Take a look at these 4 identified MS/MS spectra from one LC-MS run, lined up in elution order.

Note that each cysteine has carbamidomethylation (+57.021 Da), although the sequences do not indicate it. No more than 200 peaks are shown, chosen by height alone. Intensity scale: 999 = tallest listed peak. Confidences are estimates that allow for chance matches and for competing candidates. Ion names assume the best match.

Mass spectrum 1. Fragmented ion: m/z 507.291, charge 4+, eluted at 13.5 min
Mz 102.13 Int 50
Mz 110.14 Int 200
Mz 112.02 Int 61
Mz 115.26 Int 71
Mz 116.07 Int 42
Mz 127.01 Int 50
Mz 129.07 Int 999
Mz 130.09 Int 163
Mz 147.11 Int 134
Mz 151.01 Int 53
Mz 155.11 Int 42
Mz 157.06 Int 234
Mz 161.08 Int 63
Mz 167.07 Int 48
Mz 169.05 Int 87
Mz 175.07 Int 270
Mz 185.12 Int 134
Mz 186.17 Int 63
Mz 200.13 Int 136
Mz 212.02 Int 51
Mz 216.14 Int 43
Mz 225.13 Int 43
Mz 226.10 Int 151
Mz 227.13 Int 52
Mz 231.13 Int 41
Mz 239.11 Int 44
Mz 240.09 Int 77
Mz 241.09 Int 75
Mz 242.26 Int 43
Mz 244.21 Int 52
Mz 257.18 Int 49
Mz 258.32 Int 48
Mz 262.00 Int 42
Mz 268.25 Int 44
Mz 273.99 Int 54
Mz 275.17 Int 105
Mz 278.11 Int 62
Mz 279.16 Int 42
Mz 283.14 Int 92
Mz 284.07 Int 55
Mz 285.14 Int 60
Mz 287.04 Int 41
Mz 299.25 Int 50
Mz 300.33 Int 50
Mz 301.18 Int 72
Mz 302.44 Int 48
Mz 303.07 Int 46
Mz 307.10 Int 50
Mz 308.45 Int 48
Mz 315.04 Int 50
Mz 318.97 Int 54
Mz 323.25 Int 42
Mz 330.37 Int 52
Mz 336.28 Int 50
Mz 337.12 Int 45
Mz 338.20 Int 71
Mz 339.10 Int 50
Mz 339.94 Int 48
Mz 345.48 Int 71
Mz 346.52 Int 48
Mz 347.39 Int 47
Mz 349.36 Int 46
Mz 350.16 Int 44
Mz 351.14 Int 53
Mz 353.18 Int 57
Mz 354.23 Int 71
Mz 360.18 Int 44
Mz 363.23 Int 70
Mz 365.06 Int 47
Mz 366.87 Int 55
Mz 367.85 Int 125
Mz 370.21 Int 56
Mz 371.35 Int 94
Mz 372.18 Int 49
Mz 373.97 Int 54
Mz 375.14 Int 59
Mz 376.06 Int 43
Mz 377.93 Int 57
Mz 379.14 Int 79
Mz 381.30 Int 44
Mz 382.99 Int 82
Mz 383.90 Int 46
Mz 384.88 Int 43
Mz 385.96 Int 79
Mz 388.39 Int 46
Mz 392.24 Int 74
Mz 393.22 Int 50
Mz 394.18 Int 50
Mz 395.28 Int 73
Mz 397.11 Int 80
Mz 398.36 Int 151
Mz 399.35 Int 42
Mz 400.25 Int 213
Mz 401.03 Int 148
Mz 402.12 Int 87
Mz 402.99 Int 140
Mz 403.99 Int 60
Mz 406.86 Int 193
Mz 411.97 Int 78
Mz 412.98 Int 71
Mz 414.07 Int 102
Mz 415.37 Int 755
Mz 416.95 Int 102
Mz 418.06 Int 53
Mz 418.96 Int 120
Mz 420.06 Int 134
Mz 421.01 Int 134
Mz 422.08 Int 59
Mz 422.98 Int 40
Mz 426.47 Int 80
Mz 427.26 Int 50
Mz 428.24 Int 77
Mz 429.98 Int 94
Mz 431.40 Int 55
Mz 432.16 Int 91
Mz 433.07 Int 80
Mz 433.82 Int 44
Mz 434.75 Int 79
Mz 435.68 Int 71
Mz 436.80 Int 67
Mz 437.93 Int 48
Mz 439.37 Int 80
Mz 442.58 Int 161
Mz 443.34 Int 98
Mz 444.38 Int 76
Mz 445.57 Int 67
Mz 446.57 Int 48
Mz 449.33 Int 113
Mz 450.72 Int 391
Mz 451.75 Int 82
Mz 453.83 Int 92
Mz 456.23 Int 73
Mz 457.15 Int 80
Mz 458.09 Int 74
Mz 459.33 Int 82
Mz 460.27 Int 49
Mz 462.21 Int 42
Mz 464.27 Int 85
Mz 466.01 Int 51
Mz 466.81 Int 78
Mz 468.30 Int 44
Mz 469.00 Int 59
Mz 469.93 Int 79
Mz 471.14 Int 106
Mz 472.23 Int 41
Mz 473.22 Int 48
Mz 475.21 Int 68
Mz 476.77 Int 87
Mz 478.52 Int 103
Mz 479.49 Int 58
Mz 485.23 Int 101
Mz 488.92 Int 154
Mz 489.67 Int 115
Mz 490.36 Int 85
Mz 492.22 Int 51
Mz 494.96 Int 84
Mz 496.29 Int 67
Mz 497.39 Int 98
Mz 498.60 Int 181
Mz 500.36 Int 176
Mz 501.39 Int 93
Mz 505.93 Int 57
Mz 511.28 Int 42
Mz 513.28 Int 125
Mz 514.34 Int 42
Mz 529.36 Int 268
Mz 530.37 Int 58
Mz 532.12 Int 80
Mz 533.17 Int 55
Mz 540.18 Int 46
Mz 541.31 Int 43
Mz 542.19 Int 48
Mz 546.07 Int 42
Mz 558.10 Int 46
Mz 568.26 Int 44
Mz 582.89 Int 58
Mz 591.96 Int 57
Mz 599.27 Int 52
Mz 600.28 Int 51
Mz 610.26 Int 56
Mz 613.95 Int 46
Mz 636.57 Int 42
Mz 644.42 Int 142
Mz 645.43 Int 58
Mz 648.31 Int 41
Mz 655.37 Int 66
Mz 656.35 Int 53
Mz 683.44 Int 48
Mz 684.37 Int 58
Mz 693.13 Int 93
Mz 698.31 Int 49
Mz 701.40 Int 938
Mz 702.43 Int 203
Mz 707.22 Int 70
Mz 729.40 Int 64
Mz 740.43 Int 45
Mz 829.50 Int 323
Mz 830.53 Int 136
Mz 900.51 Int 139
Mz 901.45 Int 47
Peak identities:
y_1 +R 175.07
y_4 +PQI 513.28
b_3 +KRL 398.36
b_4 +V 497.39
y_1-18 157.06
b_3 iso1 399.35
y_4 iso1 514.34
Ranked matches: {"KRLVLCMELANGKPQIR": 0.90}
Formula: C87H156N28O23S2
Matched intensity: 5%
Cleavages seen: 4 of 16
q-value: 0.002
Species: Mus musculus
Residues the ladder does not order: K1-L3, L5-K13, P14-I16

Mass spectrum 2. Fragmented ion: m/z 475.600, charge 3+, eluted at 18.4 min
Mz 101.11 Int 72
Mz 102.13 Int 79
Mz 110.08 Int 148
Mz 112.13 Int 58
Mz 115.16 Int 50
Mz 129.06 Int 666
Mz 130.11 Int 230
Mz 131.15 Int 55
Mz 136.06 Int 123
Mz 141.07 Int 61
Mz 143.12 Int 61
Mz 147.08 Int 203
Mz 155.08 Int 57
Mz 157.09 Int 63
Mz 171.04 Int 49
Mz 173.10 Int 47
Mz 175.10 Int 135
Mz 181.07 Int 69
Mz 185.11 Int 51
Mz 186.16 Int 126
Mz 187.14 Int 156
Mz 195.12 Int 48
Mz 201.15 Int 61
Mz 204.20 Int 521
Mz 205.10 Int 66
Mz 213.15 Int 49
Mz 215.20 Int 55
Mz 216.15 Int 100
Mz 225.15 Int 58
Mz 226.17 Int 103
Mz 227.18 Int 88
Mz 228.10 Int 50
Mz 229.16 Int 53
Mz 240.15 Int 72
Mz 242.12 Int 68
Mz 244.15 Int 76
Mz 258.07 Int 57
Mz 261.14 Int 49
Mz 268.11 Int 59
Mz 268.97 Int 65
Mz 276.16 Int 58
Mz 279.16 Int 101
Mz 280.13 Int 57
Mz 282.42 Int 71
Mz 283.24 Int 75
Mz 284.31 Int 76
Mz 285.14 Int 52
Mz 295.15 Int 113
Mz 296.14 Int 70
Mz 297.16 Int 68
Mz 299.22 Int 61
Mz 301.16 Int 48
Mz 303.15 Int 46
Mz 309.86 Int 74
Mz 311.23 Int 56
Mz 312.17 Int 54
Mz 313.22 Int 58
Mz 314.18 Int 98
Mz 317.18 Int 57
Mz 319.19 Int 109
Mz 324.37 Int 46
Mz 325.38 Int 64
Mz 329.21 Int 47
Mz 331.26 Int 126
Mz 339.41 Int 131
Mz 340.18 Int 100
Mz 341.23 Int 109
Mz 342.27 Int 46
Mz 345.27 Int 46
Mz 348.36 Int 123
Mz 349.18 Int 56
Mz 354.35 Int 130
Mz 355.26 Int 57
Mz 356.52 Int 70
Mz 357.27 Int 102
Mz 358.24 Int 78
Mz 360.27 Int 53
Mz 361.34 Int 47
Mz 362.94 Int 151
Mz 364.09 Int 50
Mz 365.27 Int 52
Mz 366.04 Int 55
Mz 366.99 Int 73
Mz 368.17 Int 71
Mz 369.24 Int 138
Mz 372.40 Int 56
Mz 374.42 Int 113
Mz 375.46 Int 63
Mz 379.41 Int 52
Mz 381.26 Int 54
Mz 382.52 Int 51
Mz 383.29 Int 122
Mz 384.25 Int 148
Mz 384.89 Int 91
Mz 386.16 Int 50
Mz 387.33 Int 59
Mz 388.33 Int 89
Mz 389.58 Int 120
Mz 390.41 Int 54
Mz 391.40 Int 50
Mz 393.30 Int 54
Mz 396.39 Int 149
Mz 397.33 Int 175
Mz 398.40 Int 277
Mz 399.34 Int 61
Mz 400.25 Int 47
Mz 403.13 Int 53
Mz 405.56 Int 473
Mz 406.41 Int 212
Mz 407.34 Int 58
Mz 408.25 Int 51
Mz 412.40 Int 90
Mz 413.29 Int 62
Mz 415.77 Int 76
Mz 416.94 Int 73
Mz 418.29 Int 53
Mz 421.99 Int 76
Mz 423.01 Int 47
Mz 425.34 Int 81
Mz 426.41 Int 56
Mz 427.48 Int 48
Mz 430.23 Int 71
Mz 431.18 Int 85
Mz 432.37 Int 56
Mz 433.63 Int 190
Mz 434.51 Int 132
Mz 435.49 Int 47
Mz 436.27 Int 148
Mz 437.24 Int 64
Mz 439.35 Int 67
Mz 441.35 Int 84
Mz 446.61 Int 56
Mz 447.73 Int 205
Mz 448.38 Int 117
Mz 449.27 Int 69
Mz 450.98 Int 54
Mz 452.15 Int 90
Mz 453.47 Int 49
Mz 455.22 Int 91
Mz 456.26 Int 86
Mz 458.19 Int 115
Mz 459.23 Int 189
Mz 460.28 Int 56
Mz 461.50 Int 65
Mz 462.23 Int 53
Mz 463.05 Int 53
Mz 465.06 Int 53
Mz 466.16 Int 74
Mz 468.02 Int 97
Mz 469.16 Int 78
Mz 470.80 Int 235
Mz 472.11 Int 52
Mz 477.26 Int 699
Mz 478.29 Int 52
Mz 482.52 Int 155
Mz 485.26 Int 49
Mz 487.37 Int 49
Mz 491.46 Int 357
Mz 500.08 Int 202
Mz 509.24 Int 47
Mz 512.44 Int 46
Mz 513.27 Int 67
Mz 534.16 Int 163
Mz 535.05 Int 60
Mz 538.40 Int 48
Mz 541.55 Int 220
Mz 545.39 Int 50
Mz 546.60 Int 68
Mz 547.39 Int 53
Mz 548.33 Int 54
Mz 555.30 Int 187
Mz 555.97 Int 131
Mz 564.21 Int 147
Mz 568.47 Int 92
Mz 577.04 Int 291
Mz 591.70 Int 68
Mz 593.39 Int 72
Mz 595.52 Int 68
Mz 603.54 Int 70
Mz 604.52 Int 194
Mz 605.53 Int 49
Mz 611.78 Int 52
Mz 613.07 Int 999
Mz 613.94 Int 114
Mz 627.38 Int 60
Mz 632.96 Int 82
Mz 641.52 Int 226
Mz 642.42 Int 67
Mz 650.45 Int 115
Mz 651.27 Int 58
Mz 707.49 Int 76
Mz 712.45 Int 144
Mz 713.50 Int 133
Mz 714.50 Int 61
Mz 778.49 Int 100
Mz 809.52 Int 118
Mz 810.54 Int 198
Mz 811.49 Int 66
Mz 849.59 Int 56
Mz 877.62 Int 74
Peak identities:
y_1 +K 147.08
y_4 +RSP 487.37
y_6 +PK 712.45
y_7 +P 809.52
b_8 810.54
y_1-18 129.06
a_2 216.15
y_2-18 or b_2-18 226.17
y_3-17 or b_3-17 314.18
y_3 or b_3 331.26
y_7^2 or b_8^2 405.56
b_8 iso1 811.49
Ranked matches: {"ENSATLPPKRSPK": 0.85}
Formula: C61H105N19O20
Matched intensity: 11%
Cleavages seen: 5 of 12
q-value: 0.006
Species: Mus musculus
Residues the ladder does not order: E1-L6, R10-P12

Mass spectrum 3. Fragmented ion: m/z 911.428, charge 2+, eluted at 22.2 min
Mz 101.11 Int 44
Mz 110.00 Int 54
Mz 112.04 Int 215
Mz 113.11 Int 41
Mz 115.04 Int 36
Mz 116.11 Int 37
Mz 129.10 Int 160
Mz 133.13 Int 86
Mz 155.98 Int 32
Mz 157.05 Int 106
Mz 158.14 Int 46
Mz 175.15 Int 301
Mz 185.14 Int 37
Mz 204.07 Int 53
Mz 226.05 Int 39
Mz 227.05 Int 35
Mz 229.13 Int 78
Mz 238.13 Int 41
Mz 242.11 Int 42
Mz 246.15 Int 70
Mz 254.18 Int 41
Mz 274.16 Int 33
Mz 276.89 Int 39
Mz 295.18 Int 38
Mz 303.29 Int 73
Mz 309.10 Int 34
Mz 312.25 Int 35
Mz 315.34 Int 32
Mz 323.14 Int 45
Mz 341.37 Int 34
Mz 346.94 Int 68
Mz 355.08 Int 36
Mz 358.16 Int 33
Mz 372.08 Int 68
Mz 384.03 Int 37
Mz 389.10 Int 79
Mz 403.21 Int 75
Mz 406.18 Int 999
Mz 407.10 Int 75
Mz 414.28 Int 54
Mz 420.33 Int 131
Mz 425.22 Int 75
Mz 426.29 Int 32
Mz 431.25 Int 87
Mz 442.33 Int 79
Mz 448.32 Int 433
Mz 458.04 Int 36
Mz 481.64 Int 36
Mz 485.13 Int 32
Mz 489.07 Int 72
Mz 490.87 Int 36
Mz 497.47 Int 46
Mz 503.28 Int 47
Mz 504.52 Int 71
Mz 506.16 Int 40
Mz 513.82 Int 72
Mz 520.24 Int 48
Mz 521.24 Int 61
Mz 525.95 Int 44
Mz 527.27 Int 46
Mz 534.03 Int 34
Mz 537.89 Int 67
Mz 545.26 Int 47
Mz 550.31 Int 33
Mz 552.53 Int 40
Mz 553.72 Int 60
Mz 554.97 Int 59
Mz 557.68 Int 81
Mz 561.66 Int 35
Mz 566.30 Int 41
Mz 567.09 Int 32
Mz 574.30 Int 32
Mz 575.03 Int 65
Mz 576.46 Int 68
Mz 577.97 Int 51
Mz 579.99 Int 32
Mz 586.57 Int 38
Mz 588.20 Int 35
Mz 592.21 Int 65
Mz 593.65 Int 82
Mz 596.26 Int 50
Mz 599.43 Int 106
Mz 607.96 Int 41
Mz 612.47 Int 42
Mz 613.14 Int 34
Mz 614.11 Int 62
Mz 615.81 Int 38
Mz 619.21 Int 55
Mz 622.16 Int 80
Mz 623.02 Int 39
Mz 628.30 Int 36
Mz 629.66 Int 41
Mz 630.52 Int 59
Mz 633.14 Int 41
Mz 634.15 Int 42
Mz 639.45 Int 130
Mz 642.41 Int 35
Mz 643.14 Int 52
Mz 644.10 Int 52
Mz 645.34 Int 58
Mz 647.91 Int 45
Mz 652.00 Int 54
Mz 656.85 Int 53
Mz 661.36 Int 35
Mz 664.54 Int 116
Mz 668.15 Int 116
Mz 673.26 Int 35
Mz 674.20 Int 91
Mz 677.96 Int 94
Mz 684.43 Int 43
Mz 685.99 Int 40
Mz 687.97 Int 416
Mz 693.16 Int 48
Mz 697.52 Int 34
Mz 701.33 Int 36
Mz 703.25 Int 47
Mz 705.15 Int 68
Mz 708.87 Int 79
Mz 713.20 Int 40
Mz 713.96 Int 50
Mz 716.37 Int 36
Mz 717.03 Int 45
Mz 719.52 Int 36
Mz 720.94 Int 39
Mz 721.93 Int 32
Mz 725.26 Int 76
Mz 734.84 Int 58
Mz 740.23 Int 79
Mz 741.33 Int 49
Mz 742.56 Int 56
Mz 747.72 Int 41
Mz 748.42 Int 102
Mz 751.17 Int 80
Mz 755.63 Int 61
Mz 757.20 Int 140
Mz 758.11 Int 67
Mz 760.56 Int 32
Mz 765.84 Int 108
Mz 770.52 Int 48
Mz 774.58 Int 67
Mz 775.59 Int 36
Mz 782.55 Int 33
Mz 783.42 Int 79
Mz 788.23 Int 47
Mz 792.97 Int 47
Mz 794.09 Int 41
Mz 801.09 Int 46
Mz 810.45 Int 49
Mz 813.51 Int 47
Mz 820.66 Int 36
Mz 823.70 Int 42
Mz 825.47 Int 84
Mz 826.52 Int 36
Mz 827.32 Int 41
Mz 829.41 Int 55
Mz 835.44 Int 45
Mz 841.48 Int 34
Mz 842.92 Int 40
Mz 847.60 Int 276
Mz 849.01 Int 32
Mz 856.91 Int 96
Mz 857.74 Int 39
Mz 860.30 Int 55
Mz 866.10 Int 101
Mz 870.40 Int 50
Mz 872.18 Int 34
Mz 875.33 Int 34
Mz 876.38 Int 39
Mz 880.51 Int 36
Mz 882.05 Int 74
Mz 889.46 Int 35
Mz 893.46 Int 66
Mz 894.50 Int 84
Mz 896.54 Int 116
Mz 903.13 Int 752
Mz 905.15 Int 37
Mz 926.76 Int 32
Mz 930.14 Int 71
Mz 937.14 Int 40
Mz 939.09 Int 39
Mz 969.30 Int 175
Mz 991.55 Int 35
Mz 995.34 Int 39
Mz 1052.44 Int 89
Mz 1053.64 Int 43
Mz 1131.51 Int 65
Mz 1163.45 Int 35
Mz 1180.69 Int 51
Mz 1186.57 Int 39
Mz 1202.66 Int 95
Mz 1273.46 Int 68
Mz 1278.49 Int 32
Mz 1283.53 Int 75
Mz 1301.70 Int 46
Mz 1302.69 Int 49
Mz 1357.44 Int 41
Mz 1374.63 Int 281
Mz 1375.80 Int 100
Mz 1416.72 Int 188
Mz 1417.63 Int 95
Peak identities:
y_1 +R 175.15
y_2 +A 246.15
y_3 +C 406.18
y_4 +D 521.24
y_5 +A 592.21
y_7 +GV 748.42
y_8 +S 835.44
y_10 +GC 1052.44
y_12^2 +PQ 639.45
y_13 +P 1374.63
y_13^2 687.97
y_14^2 +R 765.84
y_15^2 +Y 847.60
b_3 +KYR 448.32
b_4 +P 545.26
b_5 +P 642.41
b_6 +Q 770.52
b_10 1131.51
b_12 +VA 1301.70
b_13 +D 1416.72
y_1-18 157.05
y_2-17 229.13
y_4-18 503.28
y_5-18 574.30
y_11-17 1163.45
b_2-18 274.16
b_3-17 431.25
b_7-17 810.45
a_1 101.11
a_3 420.33
a_11 1202.66
y_3 iso1 407.10
y_10 iso1 1053.64
y_13 iso1 1375.80
b_13 iso1 1417.63
Ranked matches: {"KYRPPQGCSGVADCAR": 0.99}
Formula: C74H120N26O24S2
Matched intensity: 33%
Cleavages seen: 14 of 15
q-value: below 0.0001
Species: Mus musculus
Residues the ladder does not order: G7-C8

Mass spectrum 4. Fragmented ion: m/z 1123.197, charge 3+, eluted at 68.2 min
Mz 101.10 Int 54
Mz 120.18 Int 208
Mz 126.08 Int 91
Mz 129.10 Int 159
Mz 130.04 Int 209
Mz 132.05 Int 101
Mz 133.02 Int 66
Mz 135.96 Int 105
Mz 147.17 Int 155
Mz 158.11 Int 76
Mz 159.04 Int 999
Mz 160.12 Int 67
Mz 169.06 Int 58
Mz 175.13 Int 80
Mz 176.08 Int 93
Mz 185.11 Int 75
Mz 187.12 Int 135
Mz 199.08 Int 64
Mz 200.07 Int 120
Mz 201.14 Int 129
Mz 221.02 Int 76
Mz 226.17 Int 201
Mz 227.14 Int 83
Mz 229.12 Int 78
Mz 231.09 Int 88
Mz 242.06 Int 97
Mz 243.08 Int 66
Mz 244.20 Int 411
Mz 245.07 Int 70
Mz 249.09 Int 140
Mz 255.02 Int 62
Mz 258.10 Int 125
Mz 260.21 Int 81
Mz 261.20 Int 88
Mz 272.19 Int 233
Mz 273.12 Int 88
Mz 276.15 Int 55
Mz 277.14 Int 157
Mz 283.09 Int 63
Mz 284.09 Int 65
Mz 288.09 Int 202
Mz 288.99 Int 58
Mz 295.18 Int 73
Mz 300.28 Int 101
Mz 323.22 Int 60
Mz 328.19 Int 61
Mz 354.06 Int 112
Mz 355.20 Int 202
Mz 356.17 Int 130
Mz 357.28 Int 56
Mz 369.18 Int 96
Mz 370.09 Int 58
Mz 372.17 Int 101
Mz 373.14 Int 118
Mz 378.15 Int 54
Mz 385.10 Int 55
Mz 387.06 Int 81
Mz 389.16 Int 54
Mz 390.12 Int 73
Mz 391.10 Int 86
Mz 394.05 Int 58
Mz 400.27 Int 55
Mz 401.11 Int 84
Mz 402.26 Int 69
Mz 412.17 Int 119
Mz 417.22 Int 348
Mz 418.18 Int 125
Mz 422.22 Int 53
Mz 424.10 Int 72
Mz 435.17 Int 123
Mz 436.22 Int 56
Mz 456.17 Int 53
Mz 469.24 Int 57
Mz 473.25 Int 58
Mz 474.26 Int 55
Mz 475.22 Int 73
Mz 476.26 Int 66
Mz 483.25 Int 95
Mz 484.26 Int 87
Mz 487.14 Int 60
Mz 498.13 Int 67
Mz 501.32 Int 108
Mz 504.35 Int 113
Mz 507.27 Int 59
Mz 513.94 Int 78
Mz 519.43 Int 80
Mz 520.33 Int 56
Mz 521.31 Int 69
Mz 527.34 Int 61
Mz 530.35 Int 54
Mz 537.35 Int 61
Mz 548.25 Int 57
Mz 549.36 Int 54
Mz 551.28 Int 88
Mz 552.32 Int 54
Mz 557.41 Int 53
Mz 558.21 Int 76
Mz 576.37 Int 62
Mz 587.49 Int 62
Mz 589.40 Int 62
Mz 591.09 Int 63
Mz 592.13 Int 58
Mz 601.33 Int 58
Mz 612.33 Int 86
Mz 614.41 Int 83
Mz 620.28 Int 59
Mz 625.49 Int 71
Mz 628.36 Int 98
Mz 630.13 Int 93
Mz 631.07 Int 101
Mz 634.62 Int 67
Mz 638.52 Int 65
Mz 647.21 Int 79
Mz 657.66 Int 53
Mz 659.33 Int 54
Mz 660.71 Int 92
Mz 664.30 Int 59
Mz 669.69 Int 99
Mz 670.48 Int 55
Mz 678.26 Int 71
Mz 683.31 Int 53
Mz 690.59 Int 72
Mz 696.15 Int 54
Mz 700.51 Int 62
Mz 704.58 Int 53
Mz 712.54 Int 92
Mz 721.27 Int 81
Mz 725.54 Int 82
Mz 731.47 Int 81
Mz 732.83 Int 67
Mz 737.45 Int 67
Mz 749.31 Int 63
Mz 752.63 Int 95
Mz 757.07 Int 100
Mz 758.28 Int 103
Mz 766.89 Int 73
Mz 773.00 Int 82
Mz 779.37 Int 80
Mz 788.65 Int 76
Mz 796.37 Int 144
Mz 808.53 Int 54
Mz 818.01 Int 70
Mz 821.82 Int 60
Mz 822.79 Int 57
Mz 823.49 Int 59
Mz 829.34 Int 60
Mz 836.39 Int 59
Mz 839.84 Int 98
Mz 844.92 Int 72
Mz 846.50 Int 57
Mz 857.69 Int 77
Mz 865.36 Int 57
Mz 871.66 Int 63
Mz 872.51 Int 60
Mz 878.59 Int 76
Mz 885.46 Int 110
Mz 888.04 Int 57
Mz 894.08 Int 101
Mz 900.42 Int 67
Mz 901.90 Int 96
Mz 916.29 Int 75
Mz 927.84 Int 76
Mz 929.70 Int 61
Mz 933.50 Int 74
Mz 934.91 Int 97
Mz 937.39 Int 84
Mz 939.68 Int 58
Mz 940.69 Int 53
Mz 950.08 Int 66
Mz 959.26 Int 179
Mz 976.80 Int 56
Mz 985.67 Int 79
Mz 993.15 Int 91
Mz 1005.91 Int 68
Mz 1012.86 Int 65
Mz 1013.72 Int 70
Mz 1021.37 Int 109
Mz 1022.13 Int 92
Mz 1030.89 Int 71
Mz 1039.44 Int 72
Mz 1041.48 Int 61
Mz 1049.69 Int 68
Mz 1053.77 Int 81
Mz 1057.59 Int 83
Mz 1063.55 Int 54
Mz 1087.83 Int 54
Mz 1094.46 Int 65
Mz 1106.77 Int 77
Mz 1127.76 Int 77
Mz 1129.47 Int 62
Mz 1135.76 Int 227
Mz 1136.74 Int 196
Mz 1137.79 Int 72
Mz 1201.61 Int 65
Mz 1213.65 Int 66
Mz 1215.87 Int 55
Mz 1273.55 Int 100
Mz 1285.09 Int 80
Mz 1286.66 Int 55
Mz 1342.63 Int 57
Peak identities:
y_1 +K 147.17
y_2 +P 244.20
y_3 +Q 372.17
y_4 +E 501.32
y_5 +E 630.13
y_6 +Q 758.28
y_18^2 993.15
y_19^2 +G 1021.37
y_21^2 +PM 1135.76
b_2 +FT 249.09
b_3 +W 435.17
b_4 +L 548.25
y_1-18 129.10
y_1-17 130.04
y_2-18 226.17
y_3-17 355.20
y_4-18 483.25
y_5-18 612.33
b_2-18 231.09
b_3-18 417.22
imm W 159.04
b_3-18 iso1 418.18
Ranked matches: {"FTWLFENCPMGSLAAESIRGDNLQEEQPK": 0.99}
Formula: C147H223N39O48S2
Matched intensity: 23%
Cleavages seen: 12 of 28
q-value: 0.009
Species: Mus musculus
Residues the ladder does not order: F1-T2, F5-C8, P9-M10, S12-L23

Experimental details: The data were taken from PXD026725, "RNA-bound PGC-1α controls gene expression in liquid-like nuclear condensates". Biological source: Mus musculus. Enzyme: trypsin. MS2 resolution: low (0.5 m/z tolerance).